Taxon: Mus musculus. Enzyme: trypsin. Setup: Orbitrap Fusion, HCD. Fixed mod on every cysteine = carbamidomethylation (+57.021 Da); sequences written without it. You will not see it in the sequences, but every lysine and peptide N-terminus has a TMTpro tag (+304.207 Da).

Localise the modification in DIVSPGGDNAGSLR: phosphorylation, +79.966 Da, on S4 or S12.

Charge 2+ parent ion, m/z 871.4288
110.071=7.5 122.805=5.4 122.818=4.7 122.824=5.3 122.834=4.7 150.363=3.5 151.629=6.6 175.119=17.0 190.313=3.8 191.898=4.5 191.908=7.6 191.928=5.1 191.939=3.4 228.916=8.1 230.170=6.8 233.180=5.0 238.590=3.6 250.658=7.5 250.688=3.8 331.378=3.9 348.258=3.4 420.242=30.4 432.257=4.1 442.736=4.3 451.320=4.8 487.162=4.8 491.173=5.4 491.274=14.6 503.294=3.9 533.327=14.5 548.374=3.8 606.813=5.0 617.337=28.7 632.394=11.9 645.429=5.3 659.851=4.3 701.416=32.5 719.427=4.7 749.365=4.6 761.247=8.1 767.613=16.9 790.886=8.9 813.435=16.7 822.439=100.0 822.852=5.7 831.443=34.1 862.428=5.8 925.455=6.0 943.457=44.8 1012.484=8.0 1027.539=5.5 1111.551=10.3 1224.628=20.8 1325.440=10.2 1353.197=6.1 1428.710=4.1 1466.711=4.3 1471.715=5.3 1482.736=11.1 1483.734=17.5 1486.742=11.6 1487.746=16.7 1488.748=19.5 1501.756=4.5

S4 accounts for y4 at 432.257, y6 at 617.337 and y10 at 943.457, which S12 cannot do. The modified site is S4, giving DIVS[+79.9663]PGGDNAGSLR.

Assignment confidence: 0.99
Explained peaks:
175.119: y1
420.242: b1
432.257: y4
503.294: y5
533.327: b2
617.337: y6
632.394: b3
701.416: b4-H3PO4
822.439: prec-H3PO4²⁺
862.428: prec-H2O²⁺
925.455: y10-H2O
943.457: y10
1012.484: y11-H3PO4
1027.539: b8-H3PO4
1111.551: y12-H3PO4
1224.628: y13-H3PO4